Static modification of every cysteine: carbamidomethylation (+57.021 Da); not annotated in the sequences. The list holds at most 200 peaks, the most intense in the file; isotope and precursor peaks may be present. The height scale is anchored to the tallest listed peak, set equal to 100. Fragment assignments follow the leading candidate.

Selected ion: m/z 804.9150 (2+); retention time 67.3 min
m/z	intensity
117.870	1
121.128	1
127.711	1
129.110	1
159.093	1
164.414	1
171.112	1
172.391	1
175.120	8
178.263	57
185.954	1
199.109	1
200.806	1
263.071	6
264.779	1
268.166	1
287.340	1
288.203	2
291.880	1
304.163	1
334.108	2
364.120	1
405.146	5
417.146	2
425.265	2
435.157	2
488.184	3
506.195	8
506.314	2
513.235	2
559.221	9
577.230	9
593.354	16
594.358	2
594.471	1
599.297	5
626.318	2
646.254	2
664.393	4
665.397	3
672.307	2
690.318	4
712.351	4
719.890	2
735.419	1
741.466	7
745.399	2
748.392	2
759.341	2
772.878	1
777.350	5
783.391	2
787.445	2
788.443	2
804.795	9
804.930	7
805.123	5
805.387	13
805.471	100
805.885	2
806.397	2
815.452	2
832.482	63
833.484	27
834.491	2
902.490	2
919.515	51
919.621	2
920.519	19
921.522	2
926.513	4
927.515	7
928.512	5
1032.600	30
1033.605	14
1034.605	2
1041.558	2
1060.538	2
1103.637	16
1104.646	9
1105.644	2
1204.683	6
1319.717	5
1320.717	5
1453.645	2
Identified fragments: 175.120 (y1) | 288.203 (y2) | 425.265 (y3) | 593.354 (y5) | 664.393 (y6) | 832.482 (y8) | 919.515 (y9) | 1032.600 (y10) | 1103.637 (y11) | 1204.683 (y12) | 1319.717 (y13) | 405.146 (b4) | 506.195 (b5) | 577.230 (b6) | 690.318 (b7) | 777.350 (b8) | 815.452 (y8-NH3) | 902.490 (y9-NH3) | 488.184 (b5-H2O) | 513.235 (b6-CH4SO) | 559.221 (b6-H2O) | 626.318 (b7-CH4SO) | 672.307 (b7-H2O) | 759.341 (b8-H2O) | 263.071 (int M[Oxidation]D) | 334.108 (int AM[Oxidation]D) | 364.120 (int M[Oxidation]DT) | 435.157 (int AM[Oxidation]DT) | 594.358 (y5 13C) | 665.397 (y6 13C) | 833.484 (y8 13C) | 834.491 (y8 13C2) | 920.519 (y9 13C) | 921.522 (y9 13C2) | 1033.605 (y10 13C) | 1034.605 (y10 13C2) | 1104.646 (y11 13C) | 1105.644 (y11 13C2) | 1320.717 (y13 13C)
Candidates, best first:
1. AAM[Oxidation]DTALSPAAPAHLR - 0.99
Modifications: oxidation on M3
Molecular formula: C68H113N21O22S
Calculated monoisotopic mass: 1607.8090 Da
Backbone bonds with an ion: 11 of 15
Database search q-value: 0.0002
Protein match: Farnesyltranstransferase protein (RHE_PD00244, Q8KLD2)
Protein positions: 23-38
Organism: Rhizobium etli
Neutral mass: 1607.815 Da

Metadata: Species: Rhizobium etli CFN 42. Digestion: trypsin. Instrument: LTQ (fragmentation by HCD).